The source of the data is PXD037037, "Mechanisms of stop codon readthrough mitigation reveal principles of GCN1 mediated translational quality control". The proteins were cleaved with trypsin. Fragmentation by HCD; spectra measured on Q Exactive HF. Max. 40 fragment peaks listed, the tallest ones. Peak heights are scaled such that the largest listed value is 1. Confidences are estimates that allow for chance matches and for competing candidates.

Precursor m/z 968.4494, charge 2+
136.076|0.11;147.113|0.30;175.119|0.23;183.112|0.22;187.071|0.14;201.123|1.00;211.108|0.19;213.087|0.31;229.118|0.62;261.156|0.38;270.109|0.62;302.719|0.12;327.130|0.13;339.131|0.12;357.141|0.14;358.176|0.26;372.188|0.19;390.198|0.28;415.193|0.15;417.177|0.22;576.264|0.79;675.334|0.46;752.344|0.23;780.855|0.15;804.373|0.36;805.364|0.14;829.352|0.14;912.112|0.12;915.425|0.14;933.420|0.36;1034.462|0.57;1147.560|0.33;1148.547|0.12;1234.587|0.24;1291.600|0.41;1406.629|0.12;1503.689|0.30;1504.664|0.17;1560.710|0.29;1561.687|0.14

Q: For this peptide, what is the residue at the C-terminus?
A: Lysine (K)

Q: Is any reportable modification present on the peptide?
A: No modifications to list.

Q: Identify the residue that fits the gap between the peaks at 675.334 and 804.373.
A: Gap of 129.039 observed, consistent with residue mass 129.043 for glutamate (E).

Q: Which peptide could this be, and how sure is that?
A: EVFGPDGSLTEEVGEENK (firm)

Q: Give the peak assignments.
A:
y1: 147.11
int(GE): 187.07
a2: 201.12
b2-H2O: 211.11
int(PD): 213.09
b2: 229.12
y2: 261.16
int(GPD): 270.11
int(GPDG): 327.13
int(PDGS): 357.14
b3-H2O: 358.18
y3-H2O: 372.19
y3: 390.20
b4-H2O: 415.19
int(FGPD): 417.18
y5: 576.26
y6: 675.33
y14++: 752.34
y15++: 780.86
y7: 804.37
y8: 933.42
y9: 1034.46
y10: 1147.56
y11: 1234.59
y12: 1291.60
y13: 1406.63
y14: 1503.69
y15: 1560.71

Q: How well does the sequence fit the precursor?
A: That is an error of +5.0 ppm, since the calculated m/z is 968.4445.